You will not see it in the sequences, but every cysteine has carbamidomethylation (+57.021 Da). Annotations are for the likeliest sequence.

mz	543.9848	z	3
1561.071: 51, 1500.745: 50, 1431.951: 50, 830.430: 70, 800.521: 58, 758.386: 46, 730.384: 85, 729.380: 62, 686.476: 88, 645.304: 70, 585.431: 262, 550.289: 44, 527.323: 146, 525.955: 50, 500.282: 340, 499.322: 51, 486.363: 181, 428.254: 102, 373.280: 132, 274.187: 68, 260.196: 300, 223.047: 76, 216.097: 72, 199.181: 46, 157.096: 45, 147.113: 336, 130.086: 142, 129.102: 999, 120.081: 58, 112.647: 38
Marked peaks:
y1 +K	147.113
y2 +L	260.196
y3 +I	373.280
y4 +I	486.363
y5 +V	585.431
y6 +T	686.476
y7 +N	800.521
b4	428.254
b5 +V	527.323
b7 +SD	729.380
b8 +T	830.430
y1-18	129.102
y1-17	130.086
y9-17^2	500.282
a5	499.322
GV internal	157.096
TN internal	216.097
Proposed peptide: KIEGVSDTNTVIILK
Confidence in the match: confident
PTMs: none
Elemental formula: C72H128N18O24
Theoretical neutral mass: 1628.9349 Da
Mass error: -1.4 ppm
Explained intensity: 82%
Cleavages seen: 10 of 14
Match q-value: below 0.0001
From protein: Putative transcriptional regulator, AsnC family (NVIE_016470, A0A060HH57)
Position in protein: 136-150
Species: Nitrososphaera viennensis
Residues whose order the peaks leave open: K1-G4, S6-D7

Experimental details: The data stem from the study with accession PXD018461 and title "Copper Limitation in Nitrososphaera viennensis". Material from Nitrososphaera viennensis EN76 was analysed. Sample details: strain: EN76; material: cells; treatment: copper limitation (TETA chelator); time: 13 days; extract: TRIzol protein extract. The proteins underwent trypsin digestion. Run on Q Exactive Plus. Multiply charged fragments may be listed at their singly charged m/z, since the data were charge-deconvoluted.